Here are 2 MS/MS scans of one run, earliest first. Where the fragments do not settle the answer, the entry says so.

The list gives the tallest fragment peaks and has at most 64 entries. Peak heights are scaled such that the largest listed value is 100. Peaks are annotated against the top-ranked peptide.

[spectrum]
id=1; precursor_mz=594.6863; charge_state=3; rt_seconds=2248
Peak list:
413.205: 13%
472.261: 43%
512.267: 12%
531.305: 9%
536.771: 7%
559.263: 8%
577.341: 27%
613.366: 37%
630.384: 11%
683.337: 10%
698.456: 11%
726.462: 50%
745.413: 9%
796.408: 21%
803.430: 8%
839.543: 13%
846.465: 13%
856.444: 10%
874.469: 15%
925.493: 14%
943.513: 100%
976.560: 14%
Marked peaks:
* 531.31 = y5
* 630.38 = y6 +V
* 745.41 = y7 +D
* 846.47 = y8 +T
* 943.51 = y9 +P
* 472.26 = y9^2
* 613.37 = b6
* 726.46 = b7 +L
* 839.54 = b8 +L
* 925.49 = y9-H2O
* 698.46 = a7
* 413.21 = internal PTDV
Call: AK[+57.0215]GVSLLLPTDVVVADK [0.25] / [+57.0215]-AKGVSLLLPTDVVVADK [0.15] / other [0.60]
Same sequence; the site is what is uncertain.
Observed mass: 1781.037 Da

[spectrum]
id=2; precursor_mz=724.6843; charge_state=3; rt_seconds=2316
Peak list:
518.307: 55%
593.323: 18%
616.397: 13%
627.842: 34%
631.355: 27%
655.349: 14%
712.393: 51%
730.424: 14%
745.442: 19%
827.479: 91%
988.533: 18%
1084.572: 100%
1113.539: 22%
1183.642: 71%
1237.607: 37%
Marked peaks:
* 518.31 = y4
* 712.39 = y6 +GH
* 1084.57 = y9 +GW[+15.9949]L
* 1183.64 = y10 +V
* 627.84 = y11^2 +A
Call: AGSMDNGDGIAVGW[+15.9949]LGHPVFR [0.40] / other [0.60]
Observed mass: 2171.031 Da

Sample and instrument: The sample was prepared from Arabidopsis thaliana. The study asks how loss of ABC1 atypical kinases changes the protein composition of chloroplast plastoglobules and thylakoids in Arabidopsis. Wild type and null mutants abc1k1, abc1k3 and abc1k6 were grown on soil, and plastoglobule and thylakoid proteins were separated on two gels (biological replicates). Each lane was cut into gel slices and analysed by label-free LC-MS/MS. Sample conditions: strain: Col-0; time: 2.5 weeks growth; medium: soil, 16 hour photoperiod. Protein digestion was performed with trypsin. These spectra were measured on Q Exactive.